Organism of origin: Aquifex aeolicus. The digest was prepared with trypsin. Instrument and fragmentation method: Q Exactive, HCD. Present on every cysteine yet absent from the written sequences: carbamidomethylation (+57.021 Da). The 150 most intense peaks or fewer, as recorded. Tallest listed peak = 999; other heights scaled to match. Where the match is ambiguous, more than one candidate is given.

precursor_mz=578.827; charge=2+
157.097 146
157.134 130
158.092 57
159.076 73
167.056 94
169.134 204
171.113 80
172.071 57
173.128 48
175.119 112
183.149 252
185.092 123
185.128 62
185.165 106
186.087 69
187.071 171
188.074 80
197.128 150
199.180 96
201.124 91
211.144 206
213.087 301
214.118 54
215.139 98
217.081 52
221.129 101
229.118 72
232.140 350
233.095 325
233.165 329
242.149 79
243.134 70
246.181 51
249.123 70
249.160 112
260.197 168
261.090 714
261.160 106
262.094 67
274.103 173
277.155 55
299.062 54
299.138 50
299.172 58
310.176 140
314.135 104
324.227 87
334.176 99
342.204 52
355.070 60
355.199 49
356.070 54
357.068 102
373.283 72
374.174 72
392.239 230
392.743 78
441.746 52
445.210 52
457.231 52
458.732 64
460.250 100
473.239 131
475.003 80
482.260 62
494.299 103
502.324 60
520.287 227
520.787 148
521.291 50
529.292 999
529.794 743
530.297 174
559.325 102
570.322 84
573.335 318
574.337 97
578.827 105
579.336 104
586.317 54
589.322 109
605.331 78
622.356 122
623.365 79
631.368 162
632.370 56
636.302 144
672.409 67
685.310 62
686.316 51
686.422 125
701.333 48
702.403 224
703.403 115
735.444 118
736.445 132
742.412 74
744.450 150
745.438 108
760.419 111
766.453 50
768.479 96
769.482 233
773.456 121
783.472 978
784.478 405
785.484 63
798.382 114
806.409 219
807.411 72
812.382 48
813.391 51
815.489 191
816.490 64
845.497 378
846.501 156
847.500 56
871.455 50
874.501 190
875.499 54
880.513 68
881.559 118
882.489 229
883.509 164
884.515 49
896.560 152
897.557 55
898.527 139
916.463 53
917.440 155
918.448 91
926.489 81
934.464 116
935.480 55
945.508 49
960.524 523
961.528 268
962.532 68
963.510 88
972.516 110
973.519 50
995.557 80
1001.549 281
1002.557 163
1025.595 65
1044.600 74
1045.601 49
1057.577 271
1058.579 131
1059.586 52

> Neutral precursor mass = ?
A neutral mass of 1155.639 Da follows from (m/z − 1.00728) × 2.

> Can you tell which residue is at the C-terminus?
Lysine, symbol K.

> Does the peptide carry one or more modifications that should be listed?
None.

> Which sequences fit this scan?
  VPDTLEELLK, firm

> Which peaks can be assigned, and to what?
{"529.292": "y9++", "529.794": "y9++ isotope", "960.524": "y8", "845.497": "y7", "1057.577": "y9", "961.528": "y8 isotope", "520.287": "y9-H2O++", "169.134": "a2", "530.297": "y9++ 2nd isotope", "260.197": "y2", "631.368": "y5", "846.501": "y7 isotope", "744.450": "y6", "197.128": "b2", "520.787": "y9-H2O++ isotope", "1058.579": "y9 isotope", "578.827": "precursor++", "314.135": "int PDT", "373.283": "y3", "962.532": "y8 2nd isotope", "502.324": "y4", "632.370": "y5 isotope", "847.500": "y7 2nd isotope", "1059.586": "y9 2nd isotope", "521.291": "y9-H2O++ 2nd isotope"}
Probable second peptide in the scan: IGITTIGDLVR/2 at m/z 579.35, with b2 171.113, y1 175.119, y6 672.409, y7 773.456, y8 874.501, y10 1044.600